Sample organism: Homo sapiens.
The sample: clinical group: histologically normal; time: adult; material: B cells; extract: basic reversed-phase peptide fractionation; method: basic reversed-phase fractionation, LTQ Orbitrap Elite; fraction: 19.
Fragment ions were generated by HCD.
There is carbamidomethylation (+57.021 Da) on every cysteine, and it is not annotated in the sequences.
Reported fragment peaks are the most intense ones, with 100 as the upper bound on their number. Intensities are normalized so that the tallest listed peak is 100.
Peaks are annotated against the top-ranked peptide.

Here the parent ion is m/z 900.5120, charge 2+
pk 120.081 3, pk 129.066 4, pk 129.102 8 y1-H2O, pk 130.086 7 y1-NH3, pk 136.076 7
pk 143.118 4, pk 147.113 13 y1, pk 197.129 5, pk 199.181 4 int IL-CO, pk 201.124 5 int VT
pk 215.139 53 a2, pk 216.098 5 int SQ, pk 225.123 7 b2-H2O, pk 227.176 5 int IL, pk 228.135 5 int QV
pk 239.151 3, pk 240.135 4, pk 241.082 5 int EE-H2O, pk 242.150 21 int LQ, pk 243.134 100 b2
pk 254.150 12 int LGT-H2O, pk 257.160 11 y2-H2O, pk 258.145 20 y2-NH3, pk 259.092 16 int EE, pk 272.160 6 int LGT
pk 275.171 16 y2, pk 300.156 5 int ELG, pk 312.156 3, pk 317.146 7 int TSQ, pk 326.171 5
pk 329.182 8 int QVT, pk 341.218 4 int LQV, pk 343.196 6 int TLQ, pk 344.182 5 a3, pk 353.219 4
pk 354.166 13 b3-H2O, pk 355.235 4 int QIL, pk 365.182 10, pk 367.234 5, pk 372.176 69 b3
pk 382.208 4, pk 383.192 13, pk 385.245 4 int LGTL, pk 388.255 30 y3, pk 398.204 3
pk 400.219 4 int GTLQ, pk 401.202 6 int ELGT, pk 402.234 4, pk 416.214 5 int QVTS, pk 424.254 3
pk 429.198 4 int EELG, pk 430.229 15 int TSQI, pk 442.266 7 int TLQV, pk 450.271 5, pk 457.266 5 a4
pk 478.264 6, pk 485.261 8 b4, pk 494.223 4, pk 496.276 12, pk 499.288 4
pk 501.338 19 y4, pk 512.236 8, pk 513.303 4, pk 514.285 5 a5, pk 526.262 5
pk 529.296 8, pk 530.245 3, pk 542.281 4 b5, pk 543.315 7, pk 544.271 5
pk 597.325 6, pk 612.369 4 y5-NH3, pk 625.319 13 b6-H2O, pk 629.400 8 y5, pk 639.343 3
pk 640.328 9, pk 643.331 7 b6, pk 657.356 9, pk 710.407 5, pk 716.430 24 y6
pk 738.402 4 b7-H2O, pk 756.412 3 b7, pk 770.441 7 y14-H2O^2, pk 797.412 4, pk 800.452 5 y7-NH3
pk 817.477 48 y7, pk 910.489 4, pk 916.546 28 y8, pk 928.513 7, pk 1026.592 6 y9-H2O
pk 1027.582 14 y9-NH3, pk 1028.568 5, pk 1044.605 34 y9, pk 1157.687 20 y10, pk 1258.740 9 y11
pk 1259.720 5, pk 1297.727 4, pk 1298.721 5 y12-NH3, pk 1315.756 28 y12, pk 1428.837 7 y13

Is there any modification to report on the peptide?
None.

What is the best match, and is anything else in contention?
{"LEELGTLQVTSQILQK": "very strong, 99%"}

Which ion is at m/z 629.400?
The ion at m/z 629.400 is y5, corresponding to the last 5 residues (QILQK), charge 1+.

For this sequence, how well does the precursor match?
Theoretical m/z = 900.5093, thus error = +3.0 ppm.

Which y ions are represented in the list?
y1, y2, y3, y4, y5, y6, y7, y8, y9, y10, y11, y12 and y13.